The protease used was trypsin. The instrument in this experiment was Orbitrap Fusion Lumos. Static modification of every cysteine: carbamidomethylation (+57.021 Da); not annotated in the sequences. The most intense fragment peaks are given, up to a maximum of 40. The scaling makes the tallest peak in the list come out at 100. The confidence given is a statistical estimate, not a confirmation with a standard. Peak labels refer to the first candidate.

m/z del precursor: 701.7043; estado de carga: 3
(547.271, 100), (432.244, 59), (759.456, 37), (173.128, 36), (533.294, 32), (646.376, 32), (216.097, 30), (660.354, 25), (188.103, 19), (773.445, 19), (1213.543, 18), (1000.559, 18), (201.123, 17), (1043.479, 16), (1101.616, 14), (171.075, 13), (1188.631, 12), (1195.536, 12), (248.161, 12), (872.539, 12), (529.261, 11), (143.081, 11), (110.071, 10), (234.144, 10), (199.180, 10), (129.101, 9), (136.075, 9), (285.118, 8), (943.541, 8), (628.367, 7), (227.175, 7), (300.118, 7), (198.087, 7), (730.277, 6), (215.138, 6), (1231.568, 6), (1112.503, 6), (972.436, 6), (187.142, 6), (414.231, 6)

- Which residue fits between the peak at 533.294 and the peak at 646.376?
  The gap amounts to 113.082; the matching residue is leucine or isoleucine (L/I) at residue mass 113.084.

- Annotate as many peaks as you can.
  234.144 → y2
432.244 → y4
533.294 → y5
646.376 → y6
759.456 → y7
872.539 → y8
201.123 → b2
972.436 → b8
1043.479 → b9
1231.568 → b11
129.101 → y1-H2O
414.231 → y4-H2O
628.367 → y6-H2O
1112.503 → b10-H2O
1213.543 → b11-H2O
173.128 → a2
187.142 → int TL-CO
199.180 → int LL-CO
215.138 → int TL
227.175 → int LL
110.071 → imm H
136.075 → imm Y

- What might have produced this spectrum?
  SLLYDHENASTLILTPTSK, 0.99

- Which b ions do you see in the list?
  b2, b8, b9 and b11.

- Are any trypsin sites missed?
  None were missed.

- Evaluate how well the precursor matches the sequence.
  Calculated m/z: 701.7038; error: +0.7 ppm.